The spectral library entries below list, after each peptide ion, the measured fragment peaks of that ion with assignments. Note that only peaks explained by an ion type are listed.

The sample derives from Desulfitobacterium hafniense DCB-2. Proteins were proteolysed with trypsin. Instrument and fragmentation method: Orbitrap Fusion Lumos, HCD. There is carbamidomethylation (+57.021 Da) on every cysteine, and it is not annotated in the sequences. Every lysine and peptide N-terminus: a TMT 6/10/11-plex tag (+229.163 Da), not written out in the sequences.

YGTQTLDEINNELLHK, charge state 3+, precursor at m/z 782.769
[110.072]=23 [immonium H]
[229.095]=18 [int(NN)]
[230.172]=62 [whole tag]
[244.094]=11 [int(NE)]
[245.079]=17 [int(DE)]
[257.173]=29 [y2++]
[313.716]=10 [y3++]
[330.169]=9 [int(TLD)]
[358.139]=13 [int(NNE)]
[376.279]=73 [y1]
[513.340]=100 [y2]
[551.308]=26 [b3]
[626.424]=54 [y3]
[661.357]=8 [b4-H2O]
[679.368]=44 [b4]
[739.510]=17 [y4]
[752.422]=8 [a5]
[762.405]=9 [b5-H2O]
[780.416]=45 [b5]
[865.510]=7 [a6]
[893.500]=19 [b6]
[982.599]=7 [y6]
[1008.528]=48 [b7]
[1009.532]=55 [b7 iso1]
[1109.580]=14 [a8]
[1137.572]=51 [b8]
[1138.574]=64 [b8 iso1]
[1250.654]=9 [b9]
Assignment confidence: very strong, 99%

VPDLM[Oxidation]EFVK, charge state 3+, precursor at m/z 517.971
[102.056]=4 [immonium E]
[120.082]=29 [immonium F]
[213.088]=4 [int(PD)]
[230.172]=29 [whole tag]
[259.077]=5 [int(M[Oxidation]E-H2O)]
[277.087]=8 [int(M[Oxidation]E)]
[301.246]=13 [a1]
[329.241]=40 [b1]
[376.279]=79 [y1]
[475.348]=63 [y2]
[541.323]=100 [b3]
[622.418]=29 [y3]
[626.413]=4 [a4]
[654.408]=80 [b4]
[733.451]=7 [y4-H2O]
[737.446]=5 [b5-CH4SO]
[751.461]=23 [y4]
[801.445]=7 [b5]
[866.489]=8 [b6-CH4SO]
[930.488]=10 [b6]
Assignment confidence: very strong, 99%

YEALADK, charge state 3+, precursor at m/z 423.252
[102.056]=9 [immonium E]
[136.077]=15 [immonium Y]
[230.172]=100 [whole tag]
[376.279]=65 [y1]
[393.237]=20 [b1]
[491.307]=31 [y2]
[494.286]=16 [a2]
[522.281]=75 [b2]
[562.345]=32 [y3]
[565.324]=14 [a3]
[593.319]=68 [b3]
Assignment confidence: very strong, 98%

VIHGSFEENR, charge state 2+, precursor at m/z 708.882
[110.072]=20 [immonium H]
[120.082]=9 [immonium F]
[158.094]=8 [y1-NH3]
[175.120]=27 [y1]
[195.089]=12 [int(HG)]
[230.172]=100 [whole tag]
[251.152]=11 [int(IH)]
[272.138]=19 [y2-NH3]
[289.164]=45 [y2]
[301.246]=53 [a1]
[329.242]=84 [b1]
[353.219]=10 [b5-H2O++]
[362.225]=16 [b5++]
[414.332]=10 [a2]
[418.208]=17 [y3]
[442.327]=51 [b2]
[500.281]=10 [b7++]
[551.392]=10 [a3]
[579.387]=19 [b3]
[636.409]=9 [b4]
[723.442]=12 [b5]
[781.354]=10 [y6]
[838.375]=55 [y7]
[958.409]=13 [y8-NH3]
[975.435]=61 [y8]
[999.554]=13 [b7]
[1071.494]=8 [y9-NH3]
[1088.520]=59 [y9]
[1128.598]=8 [b8]
Assignment confidence: very strong, 99%

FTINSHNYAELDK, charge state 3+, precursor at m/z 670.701
[110.072]=100 [immonium H]
[136.077]=7 [immonium Y]
[197.105]=11 [int(SH-CO)]
[225.100]=7 [int(SH)]
[230.173]=55 [whole tag]
[250.121]=9 [int(NY-CO)]
[252.112]=12 [int(HN)]
[278.116]=7 [int(NY)]
[339.145]=6 [int(NSH)]
[349.248]=7 [a1]
[376.280]=68 [y1]
[377.243]=16 [b1]
[456.256]=9 [b6-H2O++]
[465.261]=20 [b6++]
[478.292]=37 [b2]
[491.308]=35 [y2]
[522.283]=52 [b7++]
[563.382]=8 [a3]
[591.377]=36 [b3]
[603.816]=10 [b8++]
[604.317]=10 [b8++ iso1]
[604.393]=37 [y3]
[677.426]=9 [a4]
[705.421]=78 [b4]
[715.427]=8 [y4-H2O]
[733.437]=38 [y4]
[764.459]=29 [a5]
[774.443]=28 [b5-H2O]
[792.454]=94 [b5]
[804.475]=42 [y5]
[967.540]=24 [y6]
[1081.584]=14 [y7]
Assignment confidence: very strong, 99%